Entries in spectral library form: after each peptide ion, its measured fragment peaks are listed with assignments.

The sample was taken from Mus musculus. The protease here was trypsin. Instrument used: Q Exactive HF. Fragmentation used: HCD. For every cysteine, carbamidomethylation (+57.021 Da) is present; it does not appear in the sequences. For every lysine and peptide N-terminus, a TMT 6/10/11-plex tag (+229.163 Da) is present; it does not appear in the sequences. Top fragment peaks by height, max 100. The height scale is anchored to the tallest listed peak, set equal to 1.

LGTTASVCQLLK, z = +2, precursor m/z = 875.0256
230.170 <1.000> cleaved tag
248.181 <0.564>
376.276 <0.376> y1
159.092 <0.248>
301.429 <0.229>
489.360 <0.209> y2
580.722 <0.194>
315.259 <0.170> a1
214.082 <0.161>
157.061 <0.160>
155.082 <0.147>
311.135 <0.141>
343.254 <0.139> b1
760.441 <0.123> b6
289.097 <0.123>
242.114 <0.120>
347.156 <0.102>
136.076 <0.102>
859.507 <0.101> b7
400.276 <0.092> b2
132.081 <0.092>
299.135 <0.091>
1595.916 <0.090>
602.371 <0.089> b4
120.081 <0.086>
501.324 <0.086> b3
1148.600 <0.086>
186.153 <0.083>
673.407 <0.083> b5
173.150 <0.082>
133.043 <0.080> imm(C(cam))
188.160 <0.077>
230.176 <0.053>
248.187 <0.049>
890.530 <0.049> y5
185.092 <0.046>
602.443 <0.046> y3
301.419 <0.043>
224.103 <0.042>
1020.542 <0.040>
175.119 <0.040>
742.429 <0.038> b6-H2O
157.097 <0.037>
599.335 <0.037>
473.328 <0.036> a3
724.660 <0.034>
232.093 <0.034>
558.345 <0.034>
832.514 <0.033>
228.134 <0.031>
1147.596 <0.030> b9
546.758 <0.030>
251.150 <0.030>
655.397 <0.029> b5-H2O
175.072 <0.029>
176.160 <0.027>
1364.928 <0.027>
731.507 <0.026>
1591.912 <0.026>
298.119 <0.026>
1037.569 <0.026>
1779.146 <0.025>
841.495 <0.025> b7-H2O
1356.275 <0.025>
202.082 <0.025>
240.135 <0.025>
488.648 <0.025>
990.604 <0.024>
481.241 <0.024>
579.736 <0.024>
1121.618 <0.024>
645.414 <0.024> a5
186.087 <0.024>
329.146 <0.024>
207.558 <0.023>
209.092 <0.023>
983.052 <0.023>
201.895 <0.023>
658.699 <0.023>
904.011 <0.022>
323.909 <0.022>
231.098 <0.022>
500.345 <0.021>
175.053 <0.021>
489.379 <0.021>
135.513 <0.021>
214.119 <0.021>
159.076 <0.020>
498.426 <0.020>
336.487 <0.020>
476.873 <0.020>
777.172 <0.019>
370.210 <0.019>
142.100 <0.019>
149.263 <0.018>
529.448 <0.018>
163.322 <0.018>
Confidence: 99%

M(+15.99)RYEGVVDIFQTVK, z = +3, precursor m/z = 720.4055
566.304 <1.000>
376.275 <0.642> y1
120.081 <0.491> imm(F)
1131.600 <0.438> b8-CH4SO
576.392 <0.428> y3
230.170 <0.336> cleaved tag
475.344 <0.333> y2
598.303 <0.233> b8++
704.451 <0.168> y4
687.423 <0.162> y4-NH3
445.258 <0.148>
851.519 <0.138> y5
530.312 <0.104>
1114.573 <0.098>
801.410 <0.095>
889.510 <0.083>
276.134 <0.070> int FQ
1195.599 <0.064> b8
900.477 <0.063>
165.102 <0.063>
1059.617 <0.060>
459.256 <0.059>
686.441 <0.059> y4-H2O
301.423 <0.058>
508.791 <0.057>
208.152 <0.055>
201.124 <0.055> int TV
917.506 <0.054> b6-CH4SO
622.846 <0.052>
381.211 <0.049>
1363.756 <0.045>
988.580 <0.045>
964.606 <0.044> y6
517.304 <0.043>
248.181 <0.043>
816.482 <0.043>
289.684 <0.042>
409.721 <0.042>
367.214 <0.040>
1244.687 <0.040> b9-CH4SO
760.407 <0.039>
625.358 <0.038>
667.884 <0.036>
818.435 <0.036> b5-CH4SO
865.407 <0.036> b5-NH3
494.793 <0.036>
973.471 <0.035>
558.382 <0.035> y3-H2O
212.103 <0.035>
711.382 <0.034>
477.257 <0.032>
744.388 <0.032>
622.353 <0.031>
975.474 <0.030>
259.108 <0.030>
215.103 <0.029> int VD
230.177 <0.029>
1016.573 <0.029> b7-CH4SO
432.251 <0.029>
173.129 <0.029> int TV-CO
375.272 <0.027>
696.379 <0.026>
140.071 <0.026>
977.483 <0.026>
359.171 <0.024>
469.308 <0.024> b2-CH4SO
458.764 <0.024>
186.153 <0.024>
343.724 <0.023> y4-H2O++
1079.630 <0.023> y7
652.355 <0.022>
331.254 <0.022>
725.613 <0.022>
359.249 <0.022> y1-NH3
1033.598 <0.021>
964.475 <0.021> b6-NH3
491.254 <0.021> b6++
1178.571 <0.019> b8-NH3
1018.503 <0.019>
590.790 <0.019>
233.166 <0.016>
213.087 <0.013>
188.160 <0.013>
427.287 <0.013>
185.092 <0.013>
125.731 <0.012>
682.381 <0.012>
452.282 <0.012>
219.147 <0.012>
395.724 <0.012>
833.508 <0.011> y5-H2O
136.076 <0.011> imm(Y)
615.345 <0.011>
733.420 <0.011>
575.389 <0.011>
229.119 <0.010> int DI
176.160 <0.010>
184.108 <0.010>
716.392 <0.010>
540.789 <0.010> b7++
Confidence: 99%

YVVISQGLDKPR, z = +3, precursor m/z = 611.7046
230.170 <1.000> cleaved tag
591.370 <0.686> b3
492.302 <0.602> b2
393.233 <0.428> b1
175.119 <0.330> y1
629.430 <0.291> y3
272.171 <0.282> y2
704.455 <0.228> b4
1129.653 <0.209> y8
136.076 <0.183> imm(Y)
455.318 <0.179> int KP
255.145 <0.165> y2-NH3
365.238 <0.157> a1
315.218 <0.138> y3++
464.307 <0.124> a2
1242.735 <0.117> y9
914.562 <0.114> y6
188.160 <0.099>
235.108 <0.098>
301.426 <0.089>
791.487 <0.085> b5
171.149 <0.084> int VV-CO
563.375 <0.079> a3
239.115 <0.079>
263.139 <0.078>
237.108 <0.076>
199.144 <0.074> int VV
248.181 <0.073>
230.176 <0.073>
207.113 <0.070>
216.098 <0.067> int SQ
1204.677 <0.066> b9
858.487 <0.061>
1341.808 <0.061> y10
176.160 <0.060>
334.176 <0.059>
471.303 <0.057>
238.118 <0.056>
376.275 <0.056>
236.105 <0.052>
336.176 <0.050>
211.120 <0.049>
727.431 <0.049> y4-NH3
897.536 <0.049> y6-NH3
158.093 <0.049> y1-NH3
185.165 <0.046> int VI-CO
569.397 <0.045>
474.314 <0.045>
208.110 <0.043>
1025.593 <0.042> y7-NH3
235.144 <0.042>
838.491 <0.041>
206.081 <0.041>
212.139 <0.040>
976.564 <0.040> b7
173.150 <0.040>
773.476 <0.040> b5-H2O
475.311 <0.039>
744.457 <0.039> y4
213.160 <0.038> int VI
330.270 <0.038>
186.153 <0.038>
273.119 <0.038> int SQG
473.328 <0.036>
1112.624 <0.033> y8-NH3
1518.840 <0.033>
229.167 <0.032>
175.156 <0.032>
565.330 <0.032> y8++
720.940 <0.032> y11++
1042.619 <0.032> y7
338.183 <0.031>
140.082 <0.031>
1516.843 <0.030>
313.243 <0.030>
1522.863 <0.029>
335.173 <0.029>
837.990 <0.029>
643.398 <0.027> int GLDK
919.544 <0.026> b6
1524.858 <0.026>
210.123 <0.026>
362.207 <0.024>
1284.754 <0.021>
857.542 <0.019> y5
725.774 <0.017>
386.260 <0.016>
178.086 <0.015>
676.459 <0.015> a4
901.534 <0.015> b6-H2O
456.264 <0.014>
454.277 <0.014>
1008.566 <0.014>
1184.680 <0.014>
337.186 <0.014>
473.289 <0.014> int DK
1440.864 <0.014> y11
1521.853 <0.013>
533.774 <0.013>
201.123 <0.013> int IS
Confidence: 99%

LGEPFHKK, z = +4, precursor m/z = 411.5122
529.318 <1.000> b3
230.170 <0.789> cleaved tag
400.275 <0.548> b2
501.323 <0.431> a3
376.275 <0.367> y1
435.800 <0.324> y3++
367.270 <0.269> y2++
343.254 <0.222> b1
315.259 <0.121> a1
576.406 <0.116>
712.468 <0.114>
509.334 <0.110> y4++
217.134 <0.103>
575.410 <0.097>
745.445 <0.092> a5
626.371 <0.088> b4
386.260 <0.084>
579.415 <0.083>
248.181 <0.081>
120.081 <0.081> imm(F)
511.308 <0.078> b3-H2O
716.475 <0.076>
578.417 <0.074>
715.476 <0.074>
773.439 <0.070> b5
230.176 <0.063>
351.860 <0.061>
188.160 <0.061>
290.869 <0.059> y3+++
301.422 <0.055>
495.324 <0.055> int HK
273.883 <0.054>
860.534 <0.054>
727.434 <0.049>
557.860 <0.041> y5++
372.281 <0.039> a2
176.160 <0.036>
504.371 <0.034>
957.588 <0.033>
862.543 <0.032>
158.136 <0.030>
859.536 <0.030>
357.737 <0.028>
157.133 <0.028>
159.133 <0.028>
234.168 <0.027>
513.336 <0.027>
186.153 <0.026>
285.134 <0.026> int FH
175.157 <0.025>
272.883 <0.024>
313.243 <0.024>
435.299 <0.024>
724.253 <0.023>
558.382 <0.023>
399.273 <0.022>
187.071 <0.022> int GE
229.167 <0.020>
478.298 <0.020>
301.433 <0.014>
641.431 <0.013>
528.315 <0.013>
173.150 <0.013>
417.282 <0.013>
357.236 <0.012>
695.441 <0.012>
333.850 <0.012>
230.165 <0.012>
956.587 <0.011>
220.150 <0.011>
290.182 <0.011>
356.286 <0.011>
400.260 <0.011>
248.166 <0.011>
349.729 <0.010>
257.171 <0.010>
156.123 <0.010>
155.126 <0.010>
Confidence: 99%